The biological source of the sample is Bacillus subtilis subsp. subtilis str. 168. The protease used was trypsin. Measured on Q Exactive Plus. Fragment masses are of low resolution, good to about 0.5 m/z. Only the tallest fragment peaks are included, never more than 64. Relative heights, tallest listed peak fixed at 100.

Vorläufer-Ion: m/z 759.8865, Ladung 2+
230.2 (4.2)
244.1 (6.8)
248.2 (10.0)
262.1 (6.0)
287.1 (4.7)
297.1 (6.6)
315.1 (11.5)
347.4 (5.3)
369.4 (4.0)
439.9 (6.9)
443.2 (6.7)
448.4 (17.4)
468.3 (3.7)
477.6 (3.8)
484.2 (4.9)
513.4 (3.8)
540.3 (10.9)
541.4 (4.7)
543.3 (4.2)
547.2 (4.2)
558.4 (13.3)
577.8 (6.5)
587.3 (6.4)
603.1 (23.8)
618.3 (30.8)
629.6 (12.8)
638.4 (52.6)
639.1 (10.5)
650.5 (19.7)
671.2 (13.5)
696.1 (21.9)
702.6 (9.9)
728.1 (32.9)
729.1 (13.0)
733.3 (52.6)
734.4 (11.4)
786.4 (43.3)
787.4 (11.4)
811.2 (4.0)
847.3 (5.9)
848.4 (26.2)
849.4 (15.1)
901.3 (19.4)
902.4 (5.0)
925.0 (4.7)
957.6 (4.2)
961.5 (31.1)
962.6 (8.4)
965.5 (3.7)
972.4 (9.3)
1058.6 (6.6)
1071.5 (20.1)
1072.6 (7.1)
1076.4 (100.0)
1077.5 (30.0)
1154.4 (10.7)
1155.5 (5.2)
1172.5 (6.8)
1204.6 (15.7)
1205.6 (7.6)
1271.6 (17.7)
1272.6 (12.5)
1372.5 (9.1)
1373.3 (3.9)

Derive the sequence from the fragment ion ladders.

For the precursor at m/z 759.8865 in charge state 2+, the neutral mass is 1517.758 Da.

y ladder as read from the C-terminus, with water plus a proton (19.018) as the base:
y2 248.2: +229.2 = possibly D + N, or K/Q + T
y4 448.4: +200.2 = possibly A + E, or L/I + S, or T + V
y5 547.2: +98.8 = V
y6 618.3: +71.1 = A
y7 733.3: +115.0 = D
y8 848.4: +115.1 = D
y9 961.5: +113.1 = L/I
y10 1076.4: +114.9 = D
y11 1204.6: +128.2 = K/Q
Spacing between the final y ion and MH+: 314.2 = possibly K/Q + W

Take a proton (1.007) as the start and read the b series from the N-terminus:
b ion 244.1: +243.1 = possibly D + K/Q, or E + N, or G + W, or R + S
b ion 315.1: +71.0 = A
b ion 443.2: +128.1 = K/Q
b ion 558.4: +115.2 = D
b ion 671.2: +112.8 = L/I
b ion 786.4: +115.2 = D
b ion 901.3: +114.9 = D
b ion 972.4: +71.1 = A
b ion 1071.5: +99.1 = V
b ion 1172.5: +101.0 = T
b ion 1271.6: +99.1 = V
The whole peptide (MH+ - H2O) lies 229.2 above the last b ion, matching possibly D + N, or K/Q + T

From these steps alone: [gap 243.1]A(K/Q)DLDDAVTV[gap 229.2]. Leu and Ile weigh the same, so both are written L.

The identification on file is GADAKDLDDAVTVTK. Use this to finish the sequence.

The gap of 243.1 is GAD, calculated 243.086.
The gap of 229.2 is TK, calculated 229.143.
Its calculated mass is 1517.757 Da, and the precursor gives 1517.758.

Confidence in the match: high
Annotated peaks: 230.2 = y2-H2O | 244.1 = b3 | 248.2 = y2 | 287.1 = a4 | 297.1 = b4-H2O | 315.1 = b4 | 443.2 = b5 | 448.4 = y4 | 540.3 = b6-H2O | 547.2 = y5 | 558.4 = b6 | 603.1 = y11++ | 618.3 = y6 | 638.4 = y12++ | 671.2 = b7 | 696.1 = y13++ | 733.3 = y7 | 734.4 = y7 iso1 | 786.4 = b8 | 787.4 = b8 iso1 | 848.4 = y8 | 849.4 = y8 iso1 | 901.3 = b9 | 902.4 = b9 iso1 | 961.5 = y9 | 962.6 = y9 iso1 | 972.4 = b10 | 1058.6 = y10-H2O | 1071.5 = b11 | 1072.6 = b11 iso1 | 1076.4 = y10 | 1077.5 = y10 iso1 | 1172.5 = b12 | 1204.6 = y11 | 1205.6 = y11 iso1 | 1271.6 = b13 | 1272.6 = b13 iso1